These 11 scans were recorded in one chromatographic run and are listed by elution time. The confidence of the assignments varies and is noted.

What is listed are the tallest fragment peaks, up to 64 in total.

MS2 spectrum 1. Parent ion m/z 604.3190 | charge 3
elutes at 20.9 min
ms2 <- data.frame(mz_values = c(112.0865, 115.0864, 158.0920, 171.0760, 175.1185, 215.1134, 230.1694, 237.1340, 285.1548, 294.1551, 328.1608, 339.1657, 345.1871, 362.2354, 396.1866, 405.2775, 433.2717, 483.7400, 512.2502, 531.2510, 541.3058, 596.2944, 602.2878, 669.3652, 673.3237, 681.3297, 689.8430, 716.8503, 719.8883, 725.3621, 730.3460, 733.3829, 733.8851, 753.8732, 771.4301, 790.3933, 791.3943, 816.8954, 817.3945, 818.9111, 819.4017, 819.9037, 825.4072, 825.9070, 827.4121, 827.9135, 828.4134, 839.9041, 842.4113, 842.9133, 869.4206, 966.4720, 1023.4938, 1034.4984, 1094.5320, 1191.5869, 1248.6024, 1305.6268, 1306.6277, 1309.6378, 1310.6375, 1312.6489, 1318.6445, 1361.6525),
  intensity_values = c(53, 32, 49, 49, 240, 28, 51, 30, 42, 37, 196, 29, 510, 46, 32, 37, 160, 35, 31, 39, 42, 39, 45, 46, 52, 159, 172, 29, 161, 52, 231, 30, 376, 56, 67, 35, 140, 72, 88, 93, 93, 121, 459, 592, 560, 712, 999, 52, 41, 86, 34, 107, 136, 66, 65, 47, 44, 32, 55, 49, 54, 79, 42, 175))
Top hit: (tmtpro)-GAP(ox)GPAGPRGAAGEP(ox)GR
Chance of being right: 0.75
Close rivals: none
Precursor neutral mass: 1809.935 Da
Peak identities:
175.12 → y1
345.19 → y3
531.25 → y5
602.29 → y6
673.32 → y7
730.35 → y8
689.84 → y15^2
725.36 → y16^2
362.24 → b1
433.27 → b2
771.43 → b6
541.31 → b9^2
669.37 → b13^2
733.89 → b14^2
158.09 → y1-NH3
215.11 → y2-NH3
328.16 → y3-NH3
869.42 → y9-NH3
966.47 → y10-NH3
483.74 → y10-NH3^2
1023.49 → y11-NH3
512.25 → y11-NH3^2
1094.53 → y12-NH3
1191.59 → y13-NH3
596.29 → y13-NH3^2
1248.60 → y14-NH3
1361.65 → y15-NH3
681.33 → y15-NH3^2
716.85 → y16-NH3^2
405.28 → a2
171.08 → int. P(ox)G
339.17 → int. AP(ox)GP
396.19 → int. P(ox)GPAG
112.09 → imm(R-NH3)

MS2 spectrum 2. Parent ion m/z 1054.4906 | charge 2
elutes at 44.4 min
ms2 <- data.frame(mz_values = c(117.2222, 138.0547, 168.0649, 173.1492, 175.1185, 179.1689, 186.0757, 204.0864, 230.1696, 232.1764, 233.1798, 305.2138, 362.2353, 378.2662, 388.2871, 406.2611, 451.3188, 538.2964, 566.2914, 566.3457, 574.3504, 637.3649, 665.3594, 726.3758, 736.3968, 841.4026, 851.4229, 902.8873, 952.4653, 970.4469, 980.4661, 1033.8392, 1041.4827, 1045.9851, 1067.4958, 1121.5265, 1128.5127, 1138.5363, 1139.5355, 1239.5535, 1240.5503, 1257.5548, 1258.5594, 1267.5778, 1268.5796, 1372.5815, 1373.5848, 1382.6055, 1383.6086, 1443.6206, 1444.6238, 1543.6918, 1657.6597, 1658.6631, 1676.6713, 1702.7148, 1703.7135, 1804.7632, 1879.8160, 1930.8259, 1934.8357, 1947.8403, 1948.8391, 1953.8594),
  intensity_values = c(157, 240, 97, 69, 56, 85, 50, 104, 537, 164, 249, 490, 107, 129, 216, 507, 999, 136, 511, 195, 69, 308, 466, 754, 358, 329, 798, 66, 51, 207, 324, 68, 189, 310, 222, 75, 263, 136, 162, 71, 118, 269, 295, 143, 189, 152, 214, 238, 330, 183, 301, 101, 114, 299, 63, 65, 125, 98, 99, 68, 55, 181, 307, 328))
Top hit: (tmtpro)-TC(cam)VADESAEN(deam)C(cam)DK(tmtpro)
Chance of being right: 0.99
Close rivals: none
PTMs: a TMTpro tag on the N-terminus, carbamidomethylation on C2, deamidation on N10, carbamidomethylation on C11 and a TMTpro tag on K13 | Backbone bonds with an ion: 12 of 12 | Precursor neutral mass: 2106.967 Da
Peak identities:
451.32 → y1
566.35 → y2
726.38 → y3
841.40 → y4
970.45 → y5
1041.48 → y6
1128.51 → y7
1257.55 → y8
1372.58 → y9
1443.62 → y10
1702.71 → y12
406.26 → b1
566.29 → b2
665.36 → b3
736.40 → b4
851.42 → b5
980.47 → b6
1067.50 → b7
1138.54 → b8
1267.58 → b9
1382.61 → b10
1657.66 → b12
1239.55 → y8-H2O
378.27 → a1
538.30 → a2
637.36 → a3
952.47 → a6
1045.99 → precursor-NH3^2
305.21 → whole tag
1139.54 → b8 13C
1258.56 → y8 13C
1268.58 → b9 13C
1373.58 → y9 13C
1383.61 → b10 13C
1444.62 → y10 13C
1703.71 → y12 13C

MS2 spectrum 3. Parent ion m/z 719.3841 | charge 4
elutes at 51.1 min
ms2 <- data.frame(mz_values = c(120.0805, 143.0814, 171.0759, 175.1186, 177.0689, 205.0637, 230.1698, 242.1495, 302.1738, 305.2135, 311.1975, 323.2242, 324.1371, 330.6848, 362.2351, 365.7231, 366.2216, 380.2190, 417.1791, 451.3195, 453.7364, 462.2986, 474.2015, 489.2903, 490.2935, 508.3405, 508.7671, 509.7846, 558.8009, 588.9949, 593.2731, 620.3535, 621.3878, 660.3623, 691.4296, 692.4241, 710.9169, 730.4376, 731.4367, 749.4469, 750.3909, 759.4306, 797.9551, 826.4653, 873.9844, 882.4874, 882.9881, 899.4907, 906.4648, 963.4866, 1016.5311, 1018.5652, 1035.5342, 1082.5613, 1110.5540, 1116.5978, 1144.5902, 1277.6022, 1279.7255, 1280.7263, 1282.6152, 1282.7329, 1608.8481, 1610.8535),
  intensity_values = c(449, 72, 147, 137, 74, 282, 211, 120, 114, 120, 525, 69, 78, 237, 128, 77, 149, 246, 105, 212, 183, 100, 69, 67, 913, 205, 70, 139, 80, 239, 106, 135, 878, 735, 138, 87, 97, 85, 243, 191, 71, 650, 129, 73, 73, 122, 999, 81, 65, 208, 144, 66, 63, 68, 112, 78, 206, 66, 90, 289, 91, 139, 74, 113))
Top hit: (tmtpro)-GQP(ox)GVM(ox)GFP(ox)GP(ox)K(tmtpro)GANGEP(ox)GK(tmtpro)
Chance of being right: 0.75
Close rivals: none
Precursor neutral mass: 2873.507 Da
Peak identities:
451.32 → y1
508.34 → y2
621.39 → y3
311.20 → y3^2
797.96 → y10^2
826.47 → y11^2
882.99 → y12^2
588.99 → y12^3
362.24 → b1
490.29 → b2
660.36 → b4
759.43 → b5
906.46 → b6
963.49 → b7
1110.55 → b8
873.98 → y12-H2O^2
899.49 → b7-CH4SO
462.30 → a2
731.44 → a5
1082.56 → a8
143.08 → int. P(ox)G-CO
171.08 → int. P(ox)G
177.07 → int. M(ox)G-CO
205.06 → int. M(ox)G
417.18 → int. P(ox)GVM(ox)
474.20 → int. P(ox)GVM(ox)G
120.08 → imm(F)
305.21 → whole tag

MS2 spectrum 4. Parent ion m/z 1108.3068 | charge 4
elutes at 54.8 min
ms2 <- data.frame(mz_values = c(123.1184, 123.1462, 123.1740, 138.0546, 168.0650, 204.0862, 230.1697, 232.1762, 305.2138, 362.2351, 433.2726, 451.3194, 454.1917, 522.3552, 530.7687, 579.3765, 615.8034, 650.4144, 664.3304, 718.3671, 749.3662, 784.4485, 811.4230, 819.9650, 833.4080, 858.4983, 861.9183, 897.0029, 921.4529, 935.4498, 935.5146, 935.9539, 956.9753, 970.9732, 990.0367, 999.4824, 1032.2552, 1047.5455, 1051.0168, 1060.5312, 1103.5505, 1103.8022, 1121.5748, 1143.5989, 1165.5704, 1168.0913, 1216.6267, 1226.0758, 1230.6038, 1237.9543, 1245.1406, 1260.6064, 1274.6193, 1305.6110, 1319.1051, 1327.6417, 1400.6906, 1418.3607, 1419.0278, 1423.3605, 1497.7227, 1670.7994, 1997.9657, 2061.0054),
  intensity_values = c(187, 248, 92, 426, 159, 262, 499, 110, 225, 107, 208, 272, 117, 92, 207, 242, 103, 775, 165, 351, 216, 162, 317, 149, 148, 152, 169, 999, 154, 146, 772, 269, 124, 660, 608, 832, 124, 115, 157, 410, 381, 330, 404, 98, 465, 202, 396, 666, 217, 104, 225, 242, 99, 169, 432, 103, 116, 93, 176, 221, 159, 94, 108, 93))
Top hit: (tmtpro)-GAP(ox)GDRGEP(ox)GPP(ox)GPAGFAGPP(ox)GADGQP(ox)GAK(tmtpro)GEP(ox)GDAGAK(tmtpro)
Chance of being right: 0.65
Close rivals: none
Precursor neutral mass: 4429.198 Da
Peak identities:
451.32 → y1
522.36 → y2
579.38 → y3
650.41 → y4
935.51 → y7
1121.57 → y9
362.24 → b1
433.27 → b2
718.37 → b5
1060.53 → b8
530.77 → b8^2
1230.60 → b10
615.80 → b10^2
1327.64 → b11
664.33 → b11^2
1497.72 → b13
749.37 → b13^2
833.41 → b15^2
861.92 → b16^2
935.45 → b17^2
970.97 → b18^2
1997.97 → b19
999.48 → b19^2
1226.08 → b24^2
1103.80 → precursor-H2O^4
454.19 → int. PP(ox)GAD
305.21 → whole tag
935.95 → b17^2 13C

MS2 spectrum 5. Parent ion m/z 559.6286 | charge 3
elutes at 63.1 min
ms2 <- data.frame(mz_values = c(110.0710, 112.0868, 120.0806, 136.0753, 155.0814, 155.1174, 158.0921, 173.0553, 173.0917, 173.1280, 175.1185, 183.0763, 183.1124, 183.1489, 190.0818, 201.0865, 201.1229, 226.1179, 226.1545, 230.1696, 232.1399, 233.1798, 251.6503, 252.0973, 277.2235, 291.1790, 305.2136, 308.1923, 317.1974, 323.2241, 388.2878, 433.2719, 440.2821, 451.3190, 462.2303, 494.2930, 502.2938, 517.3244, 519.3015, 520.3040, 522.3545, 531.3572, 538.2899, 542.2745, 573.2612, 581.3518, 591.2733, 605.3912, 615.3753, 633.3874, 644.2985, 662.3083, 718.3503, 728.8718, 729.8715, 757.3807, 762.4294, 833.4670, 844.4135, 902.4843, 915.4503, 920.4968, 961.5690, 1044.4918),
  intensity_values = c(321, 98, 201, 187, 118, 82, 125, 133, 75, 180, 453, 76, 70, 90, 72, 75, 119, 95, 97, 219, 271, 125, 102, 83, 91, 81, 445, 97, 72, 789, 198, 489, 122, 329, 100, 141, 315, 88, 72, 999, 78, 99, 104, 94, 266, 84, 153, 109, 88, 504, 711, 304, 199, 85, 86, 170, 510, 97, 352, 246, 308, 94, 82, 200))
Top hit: unassigned
Precursor neutral mass: 1675.864 Da

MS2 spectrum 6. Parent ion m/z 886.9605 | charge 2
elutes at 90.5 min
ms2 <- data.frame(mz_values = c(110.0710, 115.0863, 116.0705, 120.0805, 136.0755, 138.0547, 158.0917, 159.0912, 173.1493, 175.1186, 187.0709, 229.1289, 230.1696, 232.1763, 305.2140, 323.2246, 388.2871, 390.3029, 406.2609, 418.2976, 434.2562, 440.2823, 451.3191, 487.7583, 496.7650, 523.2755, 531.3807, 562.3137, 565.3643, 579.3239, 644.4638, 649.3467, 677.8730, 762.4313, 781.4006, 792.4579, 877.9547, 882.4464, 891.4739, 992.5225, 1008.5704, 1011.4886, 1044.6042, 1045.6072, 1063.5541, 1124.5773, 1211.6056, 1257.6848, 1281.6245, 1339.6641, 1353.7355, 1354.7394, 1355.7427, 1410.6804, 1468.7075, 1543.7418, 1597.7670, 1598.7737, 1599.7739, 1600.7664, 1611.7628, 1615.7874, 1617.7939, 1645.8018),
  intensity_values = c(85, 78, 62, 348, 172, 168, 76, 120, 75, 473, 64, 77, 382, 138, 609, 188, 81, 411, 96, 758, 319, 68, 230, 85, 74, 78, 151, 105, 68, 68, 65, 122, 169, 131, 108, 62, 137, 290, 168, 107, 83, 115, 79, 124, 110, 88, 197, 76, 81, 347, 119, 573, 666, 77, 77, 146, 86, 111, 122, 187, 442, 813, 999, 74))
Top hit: (tmtpro)-Q(deam)QSLETAMSFVAR
Chance of being right: 0.99
Close rivals: none
PTMs: a TMTpro tag on the N-terminus and deamidation on Q1 | Backbone bonds with an ion: 10 of 12 | Precursor neutral mass: 1771.906 Da
Peak identities:
175.12 → y1
579.32 → y5
781.40 → y7
882.45 → y8
1011.49 → y9
1124.58 → y10
1211.61 → y11
1339.66 → y12
434.26 → b1
562.31 → b2
649.35 → b3
762.43 → b4
891.47 → b5
992.52 → b6
1063.55 → b7
1281.62 → b9
158.09 → y1-NH3
229.13 → y2-NH3
1410.68 → b10-H2O
406.26 → a1
877.95 → precursor-H2O^2
120.08 → imm(F)
305.21 → whole tag

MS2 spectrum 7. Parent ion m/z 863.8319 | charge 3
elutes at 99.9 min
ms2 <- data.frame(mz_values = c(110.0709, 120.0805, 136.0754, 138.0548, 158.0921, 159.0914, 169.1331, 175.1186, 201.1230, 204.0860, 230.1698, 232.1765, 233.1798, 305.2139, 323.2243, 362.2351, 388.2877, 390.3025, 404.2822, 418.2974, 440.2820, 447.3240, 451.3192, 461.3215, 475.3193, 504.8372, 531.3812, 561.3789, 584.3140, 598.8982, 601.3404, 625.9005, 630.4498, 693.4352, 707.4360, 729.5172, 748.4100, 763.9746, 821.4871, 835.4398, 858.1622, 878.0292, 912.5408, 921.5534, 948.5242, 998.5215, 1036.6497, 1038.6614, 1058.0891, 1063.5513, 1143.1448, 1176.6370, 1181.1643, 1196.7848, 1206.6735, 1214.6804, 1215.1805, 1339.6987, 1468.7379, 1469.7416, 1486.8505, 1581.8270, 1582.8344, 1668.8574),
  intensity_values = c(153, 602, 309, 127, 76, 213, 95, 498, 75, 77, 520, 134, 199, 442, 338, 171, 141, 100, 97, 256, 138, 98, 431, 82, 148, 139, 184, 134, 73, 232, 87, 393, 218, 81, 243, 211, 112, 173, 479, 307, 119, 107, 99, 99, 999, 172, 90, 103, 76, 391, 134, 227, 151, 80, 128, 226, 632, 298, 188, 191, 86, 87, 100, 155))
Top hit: no peptide assigned
Precursor neutral mass: 2588.474 Da

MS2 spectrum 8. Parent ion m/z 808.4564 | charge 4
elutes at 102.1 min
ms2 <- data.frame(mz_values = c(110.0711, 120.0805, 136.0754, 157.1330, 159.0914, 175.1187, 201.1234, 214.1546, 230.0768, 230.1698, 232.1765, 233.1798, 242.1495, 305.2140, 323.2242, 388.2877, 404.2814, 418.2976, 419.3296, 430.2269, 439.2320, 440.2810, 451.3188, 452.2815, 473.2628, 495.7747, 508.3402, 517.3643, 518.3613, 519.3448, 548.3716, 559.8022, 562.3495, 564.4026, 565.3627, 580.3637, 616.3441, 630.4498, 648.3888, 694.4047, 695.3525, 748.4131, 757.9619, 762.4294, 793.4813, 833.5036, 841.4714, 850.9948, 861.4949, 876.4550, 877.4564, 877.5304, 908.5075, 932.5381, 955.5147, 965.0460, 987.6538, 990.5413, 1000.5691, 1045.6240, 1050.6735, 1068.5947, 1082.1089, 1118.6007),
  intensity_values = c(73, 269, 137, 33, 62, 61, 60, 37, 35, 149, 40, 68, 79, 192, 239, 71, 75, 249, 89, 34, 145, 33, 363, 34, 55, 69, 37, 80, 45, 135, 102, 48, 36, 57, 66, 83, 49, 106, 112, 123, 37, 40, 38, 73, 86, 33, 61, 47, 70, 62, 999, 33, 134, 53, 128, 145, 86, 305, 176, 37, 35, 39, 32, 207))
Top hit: no confident match
Precursor neutral mass: 3229.796 Da

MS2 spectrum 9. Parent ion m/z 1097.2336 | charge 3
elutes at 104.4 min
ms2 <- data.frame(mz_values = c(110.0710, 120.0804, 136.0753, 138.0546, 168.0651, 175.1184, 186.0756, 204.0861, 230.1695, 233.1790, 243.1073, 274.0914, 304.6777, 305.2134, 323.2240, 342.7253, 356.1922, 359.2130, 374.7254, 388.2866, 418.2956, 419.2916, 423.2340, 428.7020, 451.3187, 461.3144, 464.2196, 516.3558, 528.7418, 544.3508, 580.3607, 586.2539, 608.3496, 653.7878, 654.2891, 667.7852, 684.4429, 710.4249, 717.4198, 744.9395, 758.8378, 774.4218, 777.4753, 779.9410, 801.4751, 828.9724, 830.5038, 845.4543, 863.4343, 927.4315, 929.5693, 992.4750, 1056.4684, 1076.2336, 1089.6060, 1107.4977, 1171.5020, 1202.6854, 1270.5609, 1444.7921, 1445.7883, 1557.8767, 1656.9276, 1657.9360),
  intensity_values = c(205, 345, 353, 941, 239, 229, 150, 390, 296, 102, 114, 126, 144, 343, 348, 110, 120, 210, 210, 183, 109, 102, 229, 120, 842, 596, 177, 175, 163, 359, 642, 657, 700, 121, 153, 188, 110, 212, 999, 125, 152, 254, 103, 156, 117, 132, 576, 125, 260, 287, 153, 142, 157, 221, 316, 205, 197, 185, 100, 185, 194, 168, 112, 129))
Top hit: (tmtpro)-RM(ox)PC(triox)AEDYLSVVLNQLC(cam)VLHEK(tmtpro)
Chance of being right: 0.80
Close rivals: (tmtpro)-RMP(ox)C(triox)AEDYLSVVLNQLC(cam)VLHEK(tmtpro) - 0.10
Localization is not certain.
Precursor neutral mass: 3288.679 Da
Peak identities (top candidate):
451.32 → y1
580.36 → y2
717.42 → y3
359.21 → y3^2
830.50 → y4
929.57 → y5
1089.61 → y6
1202.69 → y7
1444.79 → y9
1557.88 → y10
1656.93 → y11
828.97 → y11^2
461.31 → b1
608.35 → b2
304.68 → b2^2
428.70 → b4^2
927.43 → b5
464.22 → b5^2
1056.47 → b6
528.74 → b6^2
1171.50 → b7
586.25 → b7^2
667.79 → b8^2
544.35 → b2-CH4SO
863.43 → b5-CH4SO
992.48 → b6-CH4SO
1107.50 → b7-CH4SO
1270.56 → b8-CH4SO
758.84 → b10-H2O^2
243.11 → int. NQ
356.19 → int. LNQ
110.07 → imm(H)
136.08 → imm(Y)
305.21 → whole tag
1445.79 → y9 13C
1657.94 → y11 13C

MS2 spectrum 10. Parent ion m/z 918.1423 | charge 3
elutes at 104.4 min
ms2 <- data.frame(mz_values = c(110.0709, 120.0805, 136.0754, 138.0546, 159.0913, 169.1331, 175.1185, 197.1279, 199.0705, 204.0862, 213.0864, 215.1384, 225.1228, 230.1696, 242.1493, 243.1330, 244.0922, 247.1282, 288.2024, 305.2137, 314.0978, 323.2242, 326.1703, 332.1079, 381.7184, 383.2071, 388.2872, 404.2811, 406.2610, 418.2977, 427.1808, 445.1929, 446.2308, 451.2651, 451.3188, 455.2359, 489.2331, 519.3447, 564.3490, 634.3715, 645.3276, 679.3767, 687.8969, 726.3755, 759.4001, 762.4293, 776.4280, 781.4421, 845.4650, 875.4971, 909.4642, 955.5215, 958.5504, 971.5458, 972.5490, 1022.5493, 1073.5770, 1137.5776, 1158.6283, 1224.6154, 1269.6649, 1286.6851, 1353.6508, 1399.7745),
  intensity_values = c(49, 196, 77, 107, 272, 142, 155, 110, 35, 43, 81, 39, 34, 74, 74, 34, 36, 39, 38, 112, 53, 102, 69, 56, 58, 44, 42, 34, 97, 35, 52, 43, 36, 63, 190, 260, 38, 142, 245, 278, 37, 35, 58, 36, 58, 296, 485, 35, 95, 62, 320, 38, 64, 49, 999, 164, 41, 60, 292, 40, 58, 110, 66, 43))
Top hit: (tmtpro)-TIDQM(ox)LN(deam)SELQWPVPDIYLR
Chance of being right: 0.99
Close rivals: none
PTMs: a TMTpro tag on the N-terminus, oxidation on M5 and deamidation on N7 | Backbone bonds with an ion: 19 of 19 | Precursor neutral mass: 2751.405 Da
Peak identities:
175.12 → y1
288.20 → y2
451.27 → y3
564.35 → y4
679.38 → y5
776.43 → y6
875.50 → y7
972.55 → y8
1158.63 → y9
1286.69 → y10
1399.77 → y11
406.26 → b1
519.34 → b2
634.37 → b3
762.43 → b4
909.46 → b5
1022.55 → b6
1137.58 → b7
1224.62 → b8
1353.65 → b9
759.40 → y6-NH3
955.52 → y8-NH3
1269.66 → y10-NH3
845.47 → b5-CH4SO
958.55 → b6-CH4SO
1073.58 → b7-CH4SO
169.13 → int. PV-CO
197.13 → int. PV
213.09 → int. PD
215.14 → int. EL-CO
225.12 → int. EL-H2O
242.15 → int. LQ
243.13 → int. EL
244.09 → int. DQ
314.10 → int. N(deam)SE-H2O
326.17 → int. PDI
332.11 → int. N(deam)SE
383.21 → int. WPV
445.19 → int. LN(deam)SE
489.23 → int. PDIY
136.08 → imm(Y)
159.09 → imm(W)
305.21 → whole tag

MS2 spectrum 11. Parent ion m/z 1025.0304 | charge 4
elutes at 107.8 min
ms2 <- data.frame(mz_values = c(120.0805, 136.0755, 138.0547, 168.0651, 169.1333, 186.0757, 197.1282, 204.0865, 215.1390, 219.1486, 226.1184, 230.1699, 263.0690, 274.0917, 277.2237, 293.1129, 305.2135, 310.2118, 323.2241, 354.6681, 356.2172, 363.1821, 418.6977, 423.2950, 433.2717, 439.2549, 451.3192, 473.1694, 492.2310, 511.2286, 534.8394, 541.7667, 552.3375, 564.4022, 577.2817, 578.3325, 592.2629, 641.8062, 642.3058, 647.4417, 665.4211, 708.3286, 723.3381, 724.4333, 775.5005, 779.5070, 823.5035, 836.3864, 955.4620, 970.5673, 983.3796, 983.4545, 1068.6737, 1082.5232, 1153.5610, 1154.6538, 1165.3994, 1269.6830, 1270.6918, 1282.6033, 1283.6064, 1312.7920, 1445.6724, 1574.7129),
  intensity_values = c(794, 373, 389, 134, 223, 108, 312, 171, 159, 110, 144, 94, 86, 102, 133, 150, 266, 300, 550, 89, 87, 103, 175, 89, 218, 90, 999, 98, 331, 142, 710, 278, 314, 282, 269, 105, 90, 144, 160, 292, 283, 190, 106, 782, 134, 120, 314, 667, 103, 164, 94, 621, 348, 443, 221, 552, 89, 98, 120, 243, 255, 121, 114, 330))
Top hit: (tmtpro)-QC(cam)DQFVAEYEPVLIEILVEVM(ox)DPSFVC(cam)LK(tmtpro) with an M+2 precursor
Chance of being right: 0.65
Close rivals: (tmtpro)-QC(cam)DQFVAEYEP(ox)VLIEILVEVMDPSFVC(cam)LK(tmtpro) with an M+2 precursor - 0.30
Localization is not certain.
Precursor neutral mass: 4096.092 Da (M+2 peak)
Peak identities (top candidate):
451.32 → y1
564.40 → y2
724.43 → y3
823.50 → y4
970.57 → y5
1154.65 → y7
1269.68 → y8
433.27 → b1
708.33 → b3
836.39 → b4
983.45 → b5
1082.52 → b6
1153.56 → b7
1282.60 → b8
1445.67 → b9
1574.71 → b10
955.46 → a5
169.13 → int. PV-CO
197.13 → int. PV
263.07 → int. M(ox)D
293.11 → int. EY
310.21 → int. PVL
356.22 → int. LIE
423.30 → int. PVLI
439.25 → int. EPVL
552.34 → int. PVLIE
665.42 → int. PVLIEI
120.08 → imm(F)
136.08 → imm(Y)
305.21 → whole tag
1270.69 → y8 13C
1283.61 → b8 13C

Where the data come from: The sample derives from Homo sapiens. The protein sample was treated with trypsin for digestion. The measurements used Orbitrap Exploris 480 as the mass spectrometer and HCD for fragmentation.